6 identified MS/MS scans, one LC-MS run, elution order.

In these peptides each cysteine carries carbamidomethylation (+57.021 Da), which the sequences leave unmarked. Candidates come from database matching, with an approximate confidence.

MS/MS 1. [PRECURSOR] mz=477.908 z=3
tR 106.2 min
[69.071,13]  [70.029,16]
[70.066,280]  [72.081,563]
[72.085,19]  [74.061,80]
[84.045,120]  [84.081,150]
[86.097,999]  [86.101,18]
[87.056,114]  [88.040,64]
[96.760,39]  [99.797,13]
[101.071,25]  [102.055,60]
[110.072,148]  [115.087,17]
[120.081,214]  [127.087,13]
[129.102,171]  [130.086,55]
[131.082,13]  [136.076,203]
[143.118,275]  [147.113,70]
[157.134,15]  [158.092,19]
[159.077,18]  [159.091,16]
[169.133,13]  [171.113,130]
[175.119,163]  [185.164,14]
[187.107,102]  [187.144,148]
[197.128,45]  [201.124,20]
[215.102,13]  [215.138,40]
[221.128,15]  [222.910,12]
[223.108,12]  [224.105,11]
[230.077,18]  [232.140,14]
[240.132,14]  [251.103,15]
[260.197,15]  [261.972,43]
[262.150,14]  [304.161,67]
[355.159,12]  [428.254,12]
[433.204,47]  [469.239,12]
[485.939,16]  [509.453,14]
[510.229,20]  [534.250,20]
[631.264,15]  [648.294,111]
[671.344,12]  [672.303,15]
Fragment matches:
175.12	y1
304.16	y2
433.20	y3
534.25	y4
648.29	y5
171.11	b2
158.09	y1-NH3
631.26	y5-NH3
143.12	a2
187.14	internal TL-CO
197.13	internal TL-H2O
215.14	internal TL
230.08	internal DN
72.08	immonium V
74.06	immonium T
84.05	immonium E-H2O
86.10	immonium L/I
87.06	immonium N
88.04	immonium D
102.06	immonium E
Candidate sequences: {"VATLDNGLNTEER": "99%"}

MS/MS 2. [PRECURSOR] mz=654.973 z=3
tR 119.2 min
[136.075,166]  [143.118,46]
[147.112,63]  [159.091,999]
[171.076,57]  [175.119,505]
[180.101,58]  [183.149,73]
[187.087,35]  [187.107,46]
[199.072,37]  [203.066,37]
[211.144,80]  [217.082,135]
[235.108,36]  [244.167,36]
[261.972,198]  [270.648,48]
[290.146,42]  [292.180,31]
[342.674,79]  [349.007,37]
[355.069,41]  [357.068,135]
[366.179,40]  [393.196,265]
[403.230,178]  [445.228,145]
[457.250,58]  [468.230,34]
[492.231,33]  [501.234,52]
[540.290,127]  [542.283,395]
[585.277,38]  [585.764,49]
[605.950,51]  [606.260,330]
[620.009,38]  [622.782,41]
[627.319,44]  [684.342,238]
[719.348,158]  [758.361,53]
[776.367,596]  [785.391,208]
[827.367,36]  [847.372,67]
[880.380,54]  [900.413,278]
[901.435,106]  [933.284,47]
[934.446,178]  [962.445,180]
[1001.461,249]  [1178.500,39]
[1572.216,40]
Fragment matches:
175.12	y1
290.15	y2
403.23	y3
540.29	y4
270.65	y4(2+)
627.32	y5
684.34	y6
342.67	y6(2+)
785.39	y7
393.20	y7(2+)
900.41	y8
1001.46	y9
501.23	y9(2+)
622.78	y11(2+)
606.26	b5
719.35	b6
776.37	b7
962.45	b8
492.23	y9-H2O(2+)
585.76	y10-NH3(2+)
758.36	b7-H2O
934.45	a8
199.07	internal TD-H2O
217.08	internal TD
366.18	internal HLD
136.08	immonium Y
159.09	immonium W
Candidate sequences: {"GRYNDLGWTDTGSHLDR": "99%"}

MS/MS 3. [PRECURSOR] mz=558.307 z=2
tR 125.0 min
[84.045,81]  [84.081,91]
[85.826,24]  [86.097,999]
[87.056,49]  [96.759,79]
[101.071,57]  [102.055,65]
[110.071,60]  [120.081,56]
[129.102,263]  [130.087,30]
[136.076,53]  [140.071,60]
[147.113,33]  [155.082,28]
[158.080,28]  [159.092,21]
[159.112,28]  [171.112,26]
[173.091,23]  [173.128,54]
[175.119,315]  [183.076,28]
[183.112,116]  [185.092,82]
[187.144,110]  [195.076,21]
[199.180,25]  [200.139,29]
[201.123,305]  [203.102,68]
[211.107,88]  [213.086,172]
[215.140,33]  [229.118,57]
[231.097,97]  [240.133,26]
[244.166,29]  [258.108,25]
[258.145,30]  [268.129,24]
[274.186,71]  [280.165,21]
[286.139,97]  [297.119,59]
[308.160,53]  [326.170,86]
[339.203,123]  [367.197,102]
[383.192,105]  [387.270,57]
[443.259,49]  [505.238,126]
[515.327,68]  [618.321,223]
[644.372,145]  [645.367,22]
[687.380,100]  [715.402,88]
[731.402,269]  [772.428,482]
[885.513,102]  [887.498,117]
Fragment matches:
175.12	y1
274.19	y2
387.27	y3
515.33	y4
644.37	y5
715.40	y6
772.43	y7
885.51	y8
443.26	y8(2+)
231.10	b2
213.09	b2-H2O
326.17	b3-H2O
383.19	b4-H2O
102.06	a1
203.10	a2
171.11	internal IG
187.14	internal TI-CO
215.14	internal TI
258.11	internal EQ
84.05	immonium E-H2O
86.10	immonium L/I
101.07	immonium Q
Candidate sequences: {"ETIGAEQLVR": "99%"}

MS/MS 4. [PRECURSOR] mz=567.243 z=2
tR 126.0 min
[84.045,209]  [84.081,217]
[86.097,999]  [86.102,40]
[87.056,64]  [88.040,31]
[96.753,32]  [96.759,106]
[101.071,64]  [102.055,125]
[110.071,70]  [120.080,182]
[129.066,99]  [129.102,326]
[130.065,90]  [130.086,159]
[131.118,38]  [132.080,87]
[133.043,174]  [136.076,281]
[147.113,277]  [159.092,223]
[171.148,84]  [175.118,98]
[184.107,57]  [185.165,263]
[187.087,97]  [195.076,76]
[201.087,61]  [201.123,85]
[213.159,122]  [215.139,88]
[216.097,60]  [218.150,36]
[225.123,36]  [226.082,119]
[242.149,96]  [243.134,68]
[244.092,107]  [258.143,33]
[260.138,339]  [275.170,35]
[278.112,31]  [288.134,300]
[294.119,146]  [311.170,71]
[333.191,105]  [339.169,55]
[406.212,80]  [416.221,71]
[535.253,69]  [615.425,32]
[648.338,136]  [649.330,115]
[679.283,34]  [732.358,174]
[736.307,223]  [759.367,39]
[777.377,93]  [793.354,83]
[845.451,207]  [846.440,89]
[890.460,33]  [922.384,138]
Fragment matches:
147.11	y1
333.19	y2
679.28	y5
736.31	y6
922.38	y7
129.10	y1-H2O
130.09	y1-NH3
195.08	b2-NH3
87.06	a1
184.11	a2
84.05	immonium E-H2O
84.08	immonium K-NH3
102.06	immonium E
133.04	immonium C(cam)
159.09	immonium W
Candidate sequences: {"NPWGCGEWK": "99%"}

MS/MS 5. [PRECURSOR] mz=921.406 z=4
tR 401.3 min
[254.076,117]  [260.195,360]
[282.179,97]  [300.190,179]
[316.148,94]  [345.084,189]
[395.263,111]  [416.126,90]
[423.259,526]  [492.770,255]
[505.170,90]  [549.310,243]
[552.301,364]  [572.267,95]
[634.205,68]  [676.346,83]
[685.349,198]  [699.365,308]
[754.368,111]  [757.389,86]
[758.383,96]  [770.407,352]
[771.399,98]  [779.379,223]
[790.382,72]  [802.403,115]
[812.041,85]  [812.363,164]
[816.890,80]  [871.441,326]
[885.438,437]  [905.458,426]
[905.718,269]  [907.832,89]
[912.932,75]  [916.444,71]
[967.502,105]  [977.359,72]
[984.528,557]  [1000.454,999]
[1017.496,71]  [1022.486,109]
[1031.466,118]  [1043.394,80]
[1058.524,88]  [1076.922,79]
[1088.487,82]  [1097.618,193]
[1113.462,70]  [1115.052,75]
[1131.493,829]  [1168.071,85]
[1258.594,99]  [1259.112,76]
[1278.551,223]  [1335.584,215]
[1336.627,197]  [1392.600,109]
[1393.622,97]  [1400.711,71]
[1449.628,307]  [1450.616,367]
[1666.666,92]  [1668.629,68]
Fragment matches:
260.20	y2
423.26	y3
552.30	y4
699.37	y5
770.41	y6
885.44	y7
1000.45	y8
1131.49	y9
1278.55	y10
1335.58	y11
1392.60	y12
1449.63	y13
1666.67	y15
1076.92	y20(2+)
300.19	b3
757.39	b7
871.44	b8
984.53	b9
1097.62	b10
282.18	b3-H2O
395.26	b4-H2O
967.50	b9-NH3
Candidate sequences: {"LVSLSEQNLIDCSAAEGNDGCGGGFMDDAFEYIK": "99%"}

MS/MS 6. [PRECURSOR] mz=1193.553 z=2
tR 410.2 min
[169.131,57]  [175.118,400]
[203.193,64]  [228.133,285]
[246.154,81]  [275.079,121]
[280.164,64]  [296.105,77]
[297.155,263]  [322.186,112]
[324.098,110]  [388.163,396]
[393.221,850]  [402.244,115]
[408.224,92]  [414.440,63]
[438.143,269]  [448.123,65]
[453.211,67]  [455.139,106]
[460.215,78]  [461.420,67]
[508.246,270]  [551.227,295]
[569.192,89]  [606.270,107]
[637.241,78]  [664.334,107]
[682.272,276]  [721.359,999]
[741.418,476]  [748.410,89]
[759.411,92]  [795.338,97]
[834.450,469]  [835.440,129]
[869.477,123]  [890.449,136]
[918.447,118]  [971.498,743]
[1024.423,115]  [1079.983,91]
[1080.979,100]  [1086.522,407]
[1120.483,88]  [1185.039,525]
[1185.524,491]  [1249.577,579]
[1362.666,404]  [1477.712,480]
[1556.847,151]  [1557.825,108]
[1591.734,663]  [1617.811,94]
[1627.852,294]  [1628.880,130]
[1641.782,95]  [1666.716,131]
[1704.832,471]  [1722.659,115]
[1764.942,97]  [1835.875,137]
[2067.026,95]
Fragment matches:
175.12	y1
322.19	y2
393.22	y3
508.25	y4
664.33	y6
721.36	y7
834.45	y8
971.50	y9
1086.52	y10
1249.58	y11
1362.67	y12
1477.71	y13
1591.73	y14
1704.83	y15
1835.88	y16
918.45	y16(2+)
1079.98	y18(2+)
228.13	b2
388.16	b3
551.23	b4
682.27	b5
795.34	b6
1024.42	b8
1120.48	b9-NH3
1185.04	prec-NH3(2+)
275.08	internal NC
296.11	internal CY-CO
324.10	internal CY
438.14	internal NCY
455.14	internal CYM
Candidate sequences: {"INCYMLNDIYDHLGGVDAFR": "99%"}

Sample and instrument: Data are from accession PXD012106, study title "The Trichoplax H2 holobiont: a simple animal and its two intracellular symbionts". The specimen is from Trichoplax sp. H2. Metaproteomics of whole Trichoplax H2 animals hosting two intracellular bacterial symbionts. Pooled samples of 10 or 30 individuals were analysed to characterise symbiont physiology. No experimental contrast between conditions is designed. Sample conditions: material: whole animals. Protease for the digest: trypsin. Instrument: Q Exactive; fragmentation: HCD.